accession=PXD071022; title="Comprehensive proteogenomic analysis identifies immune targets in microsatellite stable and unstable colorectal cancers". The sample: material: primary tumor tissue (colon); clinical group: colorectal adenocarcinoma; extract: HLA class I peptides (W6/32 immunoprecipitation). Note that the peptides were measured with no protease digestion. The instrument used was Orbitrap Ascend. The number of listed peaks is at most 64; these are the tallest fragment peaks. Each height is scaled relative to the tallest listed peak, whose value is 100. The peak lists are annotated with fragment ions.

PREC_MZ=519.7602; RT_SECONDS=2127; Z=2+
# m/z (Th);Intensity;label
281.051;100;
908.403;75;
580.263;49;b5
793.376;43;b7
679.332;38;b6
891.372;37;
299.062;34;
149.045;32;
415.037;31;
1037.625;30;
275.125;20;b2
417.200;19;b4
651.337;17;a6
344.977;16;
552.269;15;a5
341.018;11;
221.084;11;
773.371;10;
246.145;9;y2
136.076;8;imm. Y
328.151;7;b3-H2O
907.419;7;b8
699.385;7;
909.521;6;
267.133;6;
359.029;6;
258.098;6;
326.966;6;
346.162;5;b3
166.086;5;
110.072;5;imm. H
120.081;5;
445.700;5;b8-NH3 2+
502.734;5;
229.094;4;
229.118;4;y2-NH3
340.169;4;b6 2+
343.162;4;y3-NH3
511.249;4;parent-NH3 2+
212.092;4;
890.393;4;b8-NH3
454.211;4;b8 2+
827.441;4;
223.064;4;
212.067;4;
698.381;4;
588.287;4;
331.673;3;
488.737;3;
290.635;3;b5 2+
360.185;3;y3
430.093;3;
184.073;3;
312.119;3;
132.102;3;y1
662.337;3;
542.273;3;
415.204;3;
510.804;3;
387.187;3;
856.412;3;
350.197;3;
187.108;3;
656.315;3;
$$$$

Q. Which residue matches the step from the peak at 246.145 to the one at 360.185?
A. The spacing of 114.040 matches asparagine (N), whose residue mass is 114.043.

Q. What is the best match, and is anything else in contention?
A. HHAAYVNNL
P(correct): 0.99
Alternatives: nothing close

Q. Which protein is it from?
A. Superoxide dismutase [Mn], mitochondrial (SOD2, P04179), residues 54 to 62.

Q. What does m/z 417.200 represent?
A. That's b4 at m/z 417.200, in other words the first 4 residues (HHAA), charge 1+.

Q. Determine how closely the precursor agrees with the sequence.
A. We calculate m/z 519.7594, so the error is +1.5 ppm.